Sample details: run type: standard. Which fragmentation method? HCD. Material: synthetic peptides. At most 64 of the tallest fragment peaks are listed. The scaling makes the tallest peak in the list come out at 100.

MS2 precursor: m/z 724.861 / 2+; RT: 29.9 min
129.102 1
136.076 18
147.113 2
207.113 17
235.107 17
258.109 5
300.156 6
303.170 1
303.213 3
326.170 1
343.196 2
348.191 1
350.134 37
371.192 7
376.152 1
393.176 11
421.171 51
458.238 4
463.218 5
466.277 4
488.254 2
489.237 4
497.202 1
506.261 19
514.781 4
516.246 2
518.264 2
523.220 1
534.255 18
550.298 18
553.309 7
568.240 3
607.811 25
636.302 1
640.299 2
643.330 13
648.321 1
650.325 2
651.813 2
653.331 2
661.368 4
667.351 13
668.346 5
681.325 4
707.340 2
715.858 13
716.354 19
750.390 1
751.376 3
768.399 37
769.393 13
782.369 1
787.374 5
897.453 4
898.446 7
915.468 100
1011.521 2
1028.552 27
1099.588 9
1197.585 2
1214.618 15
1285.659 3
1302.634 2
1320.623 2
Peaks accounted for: 129.102 [y1-H2O]; 136.076 [imm Y]; 147.113 [y1]; 207.113 [a2]; 235.107 [b2]; 258.109 [internal ADA]; 300.156 [internal DAI]; 303.213 [y2]; 350.134 [b3]; 371.192 [internal ADAI]; 393.176 [a4]; 421.171 [b4]; 458.238 [y7 2+]; 466.277 [y3]; 506.261 [y8-NH3 2+]; 514.781 [y8 2+]; 516.246 [b5-H2O]; 534.255 [b5]; 550.298 [y9 2+]; 553.309 [y4]; 607.811 [y10 2+]; 643.330 [y11 2+]; 650.325 [y5-NH3]; 651.813 [b11 2+]; 653.331 [a6]; 667.351 [y5]; 681.325 [b6]; 715.858 [p-H2O 2+]; 716.354 [p-NH3 2+]; 750.390 [y6-H2O]; 751.376 [y6-NH3]; 768.399 [y6]; 782.369 [b7]; 897.453 [y7-H2O]; 898.446 [y7-NH3]; 915.468 [y7]; 1011.521 [y8-NH3]; 1028.552 [y8]; 1099.588 [y9]; 1197.585 [y10-NH3]; 1214.618 [y10]; 1285.659 [y11]
Best match: YADAIFTNSYRK, very high
Mods: none
Calculated mass: 1447.7096 Da
Explained intensity: 90%
Backbone bonds with an ion: 11 of 11
Measured neutral mass: 1447.707 Da